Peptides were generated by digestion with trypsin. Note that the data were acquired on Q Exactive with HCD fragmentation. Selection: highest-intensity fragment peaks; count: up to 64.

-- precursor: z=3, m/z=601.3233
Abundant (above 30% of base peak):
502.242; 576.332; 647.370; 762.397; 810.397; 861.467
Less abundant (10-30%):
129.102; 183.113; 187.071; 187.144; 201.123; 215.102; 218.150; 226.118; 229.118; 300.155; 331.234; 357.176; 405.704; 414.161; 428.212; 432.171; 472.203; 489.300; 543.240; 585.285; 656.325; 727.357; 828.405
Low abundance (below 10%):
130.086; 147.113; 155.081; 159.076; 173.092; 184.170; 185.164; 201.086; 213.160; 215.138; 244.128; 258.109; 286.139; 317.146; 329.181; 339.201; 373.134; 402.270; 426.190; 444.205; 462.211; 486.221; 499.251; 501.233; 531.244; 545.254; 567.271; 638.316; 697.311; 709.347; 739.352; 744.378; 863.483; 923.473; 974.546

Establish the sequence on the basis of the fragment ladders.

Precursor m/z = 601.3233, charge = 3+, neutral mass = 1800.948 Da.

y-ion series, C-terminus onward, starting at 19.018 (water plus a proton):
y1 147.113: +128.095 = K
y2 218.150: +71.037 = A
y3 331.234: +113.084 = L/I
y4 402.270: +71.036 = A
y5 489.300: +87.030 = S
y6 576.332: +87.032 = S
y7 647.370: +71.038 = A
y8 762.397: +115.027 = D
y9 861.467: +99.070 = V
y10 974.546: +113.079 = L/I
Subtracting the last y ion from MH+: 827.41 = residues left unassigned

The b series goes from the N-terminus, and its starting value is a proton (1.007):
b2 229.118: +228.111 = perhaps D + L/I, or E + V, or M + P (order unknown)
b3 300.155: +71.037 = A
b ion 486.221: +186.066 = perhaps W, or A + D, or E + G (order unknown)
b ion 585.285: +99.064 = V
b ion 656.325: +71.040 = A
b ion 727.357: +71.032 = A
b ion 828.405: +101.048 = T

Putting the steps together: <gap 228.111>A<gap 186.066>VAATLVDASSALAK. This is not a full sequence. I and L are not distinguished.

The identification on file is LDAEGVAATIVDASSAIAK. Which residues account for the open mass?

228.111 = LD (calculated 228.111)
186.066 = EG (calculated 186.064)
Total: 1800.947 Da calculated, 1800.948 Da from the precursor.

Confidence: 99%
Ion assignments: 129.102 is y1-H2O, 130.086 is y1-NH3, 147.113 is y1, 155.081 is int. AT-H2O, 159.076 is int. AS, 173.092 is int. AT, 185.164 is int. IV-CO, 187.071 is int. DA, 187.144 is int. TI-CO, 201.086 is int. AE, 201.123 is a2, 213.160 is int. IV, 215.102 is int. VD, 215.138 is int. TI, 218.150 is y2, 226.118 is int. AAT-H2O, 229.118 is b2, 244.128 is int. AAT, 258.109 is int. AEG, 286.139 is int. EGV, 300.155 is b3, 317.146 is int. ASSA, 331.234 is y3, 357.176 is int. AEGV, 373.134 is int. DAEG, 402.270 is y4, 486.221 is b5, 489.300 is y5, 567.271 is b6-H2O, 576.332 is y6, 585.285 is b6, 638.316 is b7-H2O, 647.370 is y7, 656.325 is b7, 709.347 is b8-H2O, 727.357 is b8, 744.378 is y8-H2O, 762.397 is y8, 810.397 is b9-H2O, 828.405 is b9, 861.467 is y9, 923.473 is b10-H2O, 974.546 is y10